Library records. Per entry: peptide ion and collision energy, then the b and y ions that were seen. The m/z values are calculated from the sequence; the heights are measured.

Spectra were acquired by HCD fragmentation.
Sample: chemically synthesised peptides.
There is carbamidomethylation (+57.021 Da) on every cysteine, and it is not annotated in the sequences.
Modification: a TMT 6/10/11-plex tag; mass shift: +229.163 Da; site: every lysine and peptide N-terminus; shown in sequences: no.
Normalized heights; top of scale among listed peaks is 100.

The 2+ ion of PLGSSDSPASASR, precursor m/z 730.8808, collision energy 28
175.1190 = 16 y1; 262.1510 = 3 y2; 333.1881 = 5 y3; 420.2201 = 1 y4; 440.3070 = 21 b2; 497.3285 = 8 b3
588.3100 = 6 y6; 671.3926 = 3 b5; 675.3420 = 100 y7; 786.4195 = 83 b6; 790.3690 = 3 y8; 873.4515 = 11 b7
877.4010 = 3 y9; 964.4330 = 4 y10; 1021.4545 = 11 y11; 1041.5414 = 4 b9; 1134.5386 = 3 y12; 1199.6106 = 2 b11
1286.6426 = 3 b12

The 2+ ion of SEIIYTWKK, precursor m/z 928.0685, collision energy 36
317.2022 = 32 b1; 376.2757 = 42 y1; 446.2448 = 98 b2; 510.8340 = 10 y4^2; 559.3289 = 100 b3; 592.3656 = 14 y5^2
648.9077 = 8 y6^2; 672.4130 = 78 b4; 705.4497 = 11 y7^2; 733.5336 = 39 y2; 740.4342 = 21 b8^2; 769.9709 = 6 y8^2
835.4763 = 45 b5; 919.6129 = 58 y3; 936.5240 = 30 b6; 1020.6606 = 57 y4; 1122.6033 = 8 b7; 1183.7240 = 81 y5
1296.8080 = 51 y6; 1409.8921 = 20 y7; 1479.8612 = 11 b8; 1538.9347 = 9 y8

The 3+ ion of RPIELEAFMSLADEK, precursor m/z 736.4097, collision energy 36
363.2290 = 10 b4^2; 376.2757 = 39 y1; 386.2713 = 8 b1; 419.7710 = 5 b5^2; 484.2923 = 51 b6^2; 505.3183 = 62 y2
519.8109 = 85 b7^2; 593.3451 = 98 b8^2; 620.3453 = 68 y3; 658.8654 = 39 b9^2; 691.3824 = 100 y4; 702.3813 = 54 b10^2
725.4507 = 6 b4; 758.9234 = 9 b11^2; 794.4420 = 9 b12^2; 804.4664 = 24 y5; 838.5348 = 3 b5; 851.9554 = 8 b13^2
891.4985 = 39 y6; 967.5774 = 15 b6; 1022.5389 = 12 y7; 1038.6145 = 24 b7; 1169.6074 = 5 y8; 1185.6830 = 15 b8
1316.7234 = 4 b9; 1403.7555 = 5 b10